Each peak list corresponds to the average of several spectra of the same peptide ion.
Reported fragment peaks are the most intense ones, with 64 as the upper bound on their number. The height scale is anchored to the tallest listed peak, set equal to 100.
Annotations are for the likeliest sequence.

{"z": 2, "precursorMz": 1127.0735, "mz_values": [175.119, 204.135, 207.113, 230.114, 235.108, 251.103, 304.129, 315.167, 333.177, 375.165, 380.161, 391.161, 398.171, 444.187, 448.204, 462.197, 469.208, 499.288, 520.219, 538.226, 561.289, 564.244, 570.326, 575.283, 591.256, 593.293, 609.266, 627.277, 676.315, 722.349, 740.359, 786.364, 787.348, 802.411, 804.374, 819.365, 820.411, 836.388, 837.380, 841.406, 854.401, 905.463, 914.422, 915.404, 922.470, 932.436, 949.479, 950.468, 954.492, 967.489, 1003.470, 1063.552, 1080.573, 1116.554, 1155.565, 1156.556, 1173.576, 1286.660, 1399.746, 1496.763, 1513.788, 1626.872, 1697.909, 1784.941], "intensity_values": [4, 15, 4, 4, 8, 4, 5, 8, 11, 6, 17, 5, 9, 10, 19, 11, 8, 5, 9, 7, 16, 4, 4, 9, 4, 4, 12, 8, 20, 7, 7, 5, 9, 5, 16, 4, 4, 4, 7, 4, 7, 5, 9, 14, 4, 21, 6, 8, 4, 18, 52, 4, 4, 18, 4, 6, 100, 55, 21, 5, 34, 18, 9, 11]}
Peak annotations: {"204.135": "y2", "207.113": "a2", "230.114": "int ASA", "235.108": "b2", "251.103": "int SY", "315.167": "y3-18", "333.177": "y3", "380.161": "b3-18", "398.171": "b3", "448.204": "y4", "469.208": "b4", "538.226": "b5-18", "561.289": "y5", "609.266": "b6-18", "627.277": "b6", "676.315": "y6", "722.349": "b7-18", "740.359": "b7", "786.364": "y7-18", "787.348": "y7-17", "804.374": "y7", "836.388": "b8-18", "837.380": "b8-17", "854.401": "b8", "914.422": "y8-18", "915.404": "y8-17", "932.436": "y8", "949.479": "b9-18", "950.468": "b9-17", "967.489": "b9", "1003.470": "y9", "1063.552": "b10-17", "1080.573": "b10", "1116.554": "y10", "1155.565": "y11-18", "1156.556": "y11-17", "1173.576": "y11", "1286.660": "y12", "1399.746": "y13", "1496.763": "y14-17", "1513.788": "y14", "1626.872": "y15", "1697.909": "y16", "1784.941": "y17"}
Match: FSYASALNLLGLAQQDLDEGK
Probability correct: 99%
Other contenders: none found
Molecular formula: C100H157N25O34
Intensity explained: 86%
Protein match: Putative carbamoyltransferase YgeW (ygeW, Q46803)
Species: Escherichia coli
Residues the ladder does not order: F1-S2, G20-K21

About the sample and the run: The material is from Escherichia coli. Ion dissociation was performed by HCD.